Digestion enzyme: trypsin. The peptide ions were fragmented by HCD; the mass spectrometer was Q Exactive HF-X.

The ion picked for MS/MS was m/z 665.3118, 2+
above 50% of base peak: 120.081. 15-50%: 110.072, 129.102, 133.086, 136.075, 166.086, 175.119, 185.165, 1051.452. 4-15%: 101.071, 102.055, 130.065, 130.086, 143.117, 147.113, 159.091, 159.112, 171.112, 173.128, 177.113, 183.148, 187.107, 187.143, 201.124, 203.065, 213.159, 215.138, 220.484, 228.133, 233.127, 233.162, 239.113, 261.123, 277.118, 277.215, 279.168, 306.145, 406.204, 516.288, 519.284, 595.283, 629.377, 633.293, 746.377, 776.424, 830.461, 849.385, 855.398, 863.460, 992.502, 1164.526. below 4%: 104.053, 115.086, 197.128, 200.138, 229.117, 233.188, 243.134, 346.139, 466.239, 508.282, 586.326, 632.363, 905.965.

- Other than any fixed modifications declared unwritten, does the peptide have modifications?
  Nope.

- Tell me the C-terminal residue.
  That is phenylalanine (F).

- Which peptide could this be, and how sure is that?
  ARFEELCSDLF
Match confidence: near certain, 99%
Alternatives: none

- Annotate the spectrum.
  166.086: y1 +F, 279.168: y2 +L, 633.293: b5, 746.377: b6 +L, 849.385: b7 +C, 1051.452: b9 +SD, 1164.526: b10 +L, 346.139: internal-ELC, 102.055: imm(E), 120.081: imm(F)

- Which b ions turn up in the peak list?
  b5, b6, b7, b9 and b10.